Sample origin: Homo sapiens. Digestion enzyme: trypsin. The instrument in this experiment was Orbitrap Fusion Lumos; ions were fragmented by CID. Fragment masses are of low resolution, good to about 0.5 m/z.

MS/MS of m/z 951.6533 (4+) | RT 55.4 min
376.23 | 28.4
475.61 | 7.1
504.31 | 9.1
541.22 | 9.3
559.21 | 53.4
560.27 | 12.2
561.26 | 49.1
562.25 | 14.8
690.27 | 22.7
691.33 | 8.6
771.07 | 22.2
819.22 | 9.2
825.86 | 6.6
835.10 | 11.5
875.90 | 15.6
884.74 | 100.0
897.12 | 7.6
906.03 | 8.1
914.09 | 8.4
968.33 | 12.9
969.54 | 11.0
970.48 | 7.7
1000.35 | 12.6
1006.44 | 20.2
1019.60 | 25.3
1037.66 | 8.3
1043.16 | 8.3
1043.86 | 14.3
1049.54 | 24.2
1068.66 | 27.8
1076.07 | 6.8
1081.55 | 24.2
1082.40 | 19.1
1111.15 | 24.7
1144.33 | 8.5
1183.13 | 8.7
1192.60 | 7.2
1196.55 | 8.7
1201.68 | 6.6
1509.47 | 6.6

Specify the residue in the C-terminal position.
Lysine, K.

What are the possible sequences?
- [+229.1629]-AEEPPSQLDQDTQVQDM[+15.9949]DEGS[+79.9663]DDEEEGQK[+229.1629] - 90%
- [+229.1629]-AEEPPSQLDQDT[+79.9663]QVQDM[+15.9949]DEGSDDEEEGQK[+229.1629] - 5%

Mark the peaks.
376.23	y1
504.31	y2
541.22	b3-H2O
559.21	b3
560.27	b3 isotope
561.26	y3
562.25	y3 isotope
690.27	y4
691.33	y4 isotope
819.22	y5
884.74	b14++
897.12	y13++
906.03	y14-H3PO4++
968.33	b7
1006.44	b16++
1019.60	y16-H3PO4++
1068.66	y16++
1081.55	b8
1082.40	b8 isotope
1183.13	y18++
1192.60	b19-H2O++
1196.55	b9
1201.68	b19++

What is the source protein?
Splicing factor 3A subunit 1 (SF3A1, Q15459), residues 339 to 367.